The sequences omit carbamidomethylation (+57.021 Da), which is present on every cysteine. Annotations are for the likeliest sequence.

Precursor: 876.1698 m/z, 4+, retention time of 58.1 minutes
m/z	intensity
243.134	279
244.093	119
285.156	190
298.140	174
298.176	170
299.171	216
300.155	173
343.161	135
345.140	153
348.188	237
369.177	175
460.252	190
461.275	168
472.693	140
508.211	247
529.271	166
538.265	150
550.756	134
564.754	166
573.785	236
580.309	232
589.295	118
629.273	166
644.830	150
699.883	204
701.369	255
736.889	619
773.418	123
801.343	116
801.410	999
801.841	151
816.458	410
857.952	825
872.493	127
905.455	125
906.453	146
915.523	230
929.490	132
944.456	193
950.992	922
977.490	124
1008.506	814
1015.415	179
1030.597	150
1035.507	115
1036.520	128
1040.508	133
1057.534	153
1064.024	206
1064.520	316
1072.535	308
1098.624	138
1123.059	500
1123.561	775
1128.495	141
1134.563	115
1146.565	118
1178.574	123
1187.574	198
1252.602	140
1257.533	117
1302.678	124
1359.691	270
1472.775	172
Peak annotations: 460.252 y4, 589.295 y5, 580.309 y10^2, 644.830 y11^2, 701.369 y12^2, 1472.775 y13, 736.889 y13^2, 801.410 y14^2, 857.952 y15^2, 950.992 y16^2, 1008.506 y17^2, 1072.535 y18^2, 1123.059 y19^2, 1187.574 y20^2, 472.693 b8^2, 1015.415 b9, 508.211 b9^2, 1128.495 b10, 564.754 b10^2, 1257.533 b11, 629.273 b11^2, 801.343 b14^2, 1064.024 y18-NH3^2, 1178.574 y20-H2O^2, 243.134 int LE, 244.093 int QD, 300.155 int DAL, 345.140 int TQD, 801.841 b14^2 13C, 1064.520 y18-NH3^2 13C, 1123.561 y19^2 13C
Possible peptides:
1) SDM[Oxidation]KHDVDALETQDWLEALESVVREEGVER (very strong, 99%)
Modifications: oxidation on M3; Elemental formula: C147H233N41O56S; Error: +3.9 ppm; Matched intensity: 64%; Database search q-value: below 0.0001; Protein: Pyruvate dehydrogenase E1 component (aceE, B6ELF6); Residues: 2-31; Observed mass: 3500.650 Da

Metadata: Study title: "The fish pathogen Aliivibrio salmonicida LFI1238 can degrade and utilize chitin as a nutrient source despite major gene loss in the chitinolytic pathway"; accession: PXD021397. The sample under study is from Aliivibrio salmonicida LFI1238. Sample conditions: strain: LFI1238; medium: minimal medium with 1% beta-chitin as sole carbon source; time: mid-exponential phase. Digested with trypsin. Instrument used: Q Exactive. Fragmentation used: HCD.